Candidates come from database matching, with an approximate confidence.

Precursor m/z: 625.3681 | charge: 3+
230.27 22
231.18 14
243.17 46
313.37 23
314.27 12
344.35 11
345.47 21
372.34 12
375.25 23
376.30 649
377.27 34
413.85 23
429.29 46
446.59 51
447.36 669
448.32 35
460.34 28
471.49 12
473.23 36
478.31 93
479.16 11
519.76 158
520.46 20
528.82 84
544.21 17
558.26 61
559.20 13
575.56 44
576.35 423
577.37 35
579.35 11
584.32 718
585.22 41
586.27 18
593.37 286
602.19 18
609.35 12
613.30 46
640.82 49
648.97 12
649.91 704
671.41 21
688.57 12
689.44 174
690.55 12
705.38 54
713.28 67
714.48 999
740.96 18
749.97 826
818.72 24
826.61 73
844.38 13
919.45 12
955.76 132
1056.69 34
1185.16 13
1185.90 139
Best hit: [+229.1629]-QLIELETELEAK[+229.1629], 99%
Molecular formula: C78[13C]8H146N16[15N]2O27 | Mass error: +0.6 ppm | Explained intensity: 90% | Cleavages seen: 8 of 11 | Observed mass: 1873.082 Da | Residues the ladder does not order: Q1-E4
Fragment assignments:
| m/z | ion |
|---|---|
| 376.30 | y1 |
| 447.36 | y2 |
| 576.35 | y3 |
| 689.44 | y4 |
| 345.47 | y4^2 |
| 460.34 | y6^2 |
| 713.28 | b4 |
| 826.61 | b5 |
| 955.76 | b6 |
| 478.31 | b6^2 |
| 1056.69 | b7 |
| 528.82 | b7^2 |
| 1185.90 | b8 |
| 593.37 | b8^2 |
| 649.91 | b9^2 |
| 714.48 | b10^2 |
| 749.97 | b11^2 |
| 429.29 | y2-H2O |
| 671.41 | y4-H2O |
| 519.76 | b7-H2O^2 |
| 705.38 | b10-H2O^2 |
| 584.32 | b3 or b8-H2O^2 |
| 377.27 | y1 13C |
| 448.32 | y2 13C |
| 577.37 | y3 13C |
| 690.55 | y4 13C |

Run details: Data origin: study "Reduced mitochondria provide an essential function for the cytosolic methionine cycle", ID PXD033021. In terms of species, the sample is from Paratrimastix pyriformis. Enzyme used for proteolysis: trypsin. Note that the data were acquired on Orbitrap Fusion with CID fragmentation. The fragment scans are low resolution (about ±0.5 m/z).